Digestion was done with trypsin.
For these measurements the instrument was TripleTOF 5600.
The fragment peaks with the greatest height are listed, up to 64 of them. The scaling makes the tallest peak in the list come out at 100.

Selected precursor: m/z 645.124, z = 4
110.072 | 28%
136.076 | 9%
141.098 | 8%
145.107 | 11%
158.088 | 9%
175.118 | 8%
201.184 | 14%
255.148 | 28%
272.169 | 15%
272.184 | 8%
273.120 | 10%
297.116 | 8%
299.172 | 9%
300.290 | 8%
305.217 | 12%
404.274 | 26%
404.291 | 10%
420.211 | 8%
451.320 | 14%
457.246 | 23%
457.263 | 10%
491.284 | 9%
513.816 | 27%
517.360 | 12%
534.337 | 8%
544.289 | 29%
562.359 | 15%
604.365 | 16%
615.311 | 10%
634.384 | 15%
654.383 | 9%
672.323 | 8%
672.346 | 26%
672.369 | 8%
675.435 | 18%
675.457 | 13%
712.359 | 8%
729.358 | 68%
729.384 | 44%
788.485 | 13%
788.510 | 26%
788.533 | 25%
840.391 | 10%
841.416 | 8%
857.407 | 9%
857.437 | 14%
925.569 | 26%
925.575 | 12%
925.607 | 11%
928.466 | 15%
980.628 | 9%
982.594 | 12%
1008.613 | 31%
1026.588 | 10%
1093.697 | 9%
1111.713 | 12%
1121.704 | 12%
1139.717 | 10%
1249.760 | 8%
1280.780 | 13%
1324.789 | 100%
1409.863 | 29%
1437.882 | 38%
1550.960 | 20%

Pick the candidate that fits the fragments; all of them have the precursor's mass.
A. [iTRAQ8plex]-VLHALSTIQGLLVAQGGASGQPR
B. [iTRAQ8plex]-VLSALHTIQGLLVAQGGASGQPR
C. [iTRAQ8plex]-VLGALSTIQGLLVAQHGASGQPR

Candidate B, [iTRAQ8plex]-VLSALHTIQGLLVAQGGASGQPR.

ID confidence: 99%
Peak identities:
- 1324.789: b10
- 729.358: y8
- 1437.882: b11
- 1008.613: b7-H2O
- 544.289: y5
- 110.072: H immonium
- 255.148: y2-NH3
- 513.816: b7²⁺
- 672.346: y7
- 404.274: b1
- 788.510: b5
- 457.246: y4
- 1550.960: b12
- 675.435: b4
- 928.466: y10
- 272.169: y2
- 634.384: b9²⁺
- 857.437: y9
- 517.360: b2
- 1111.713: a8
- 925.575: b6
- 1121.704: b8-H2O
- 273.120: internal SGQ
- 840.391: y9-NH3
- 1139.717: b8
- 615.311: y6
- 299.172: internal IQG
- 654.383: b10-NH3²⁺
- 1249.760: b9-H2O
- 175.118: y1
- 420.211: y9-H2O²⁺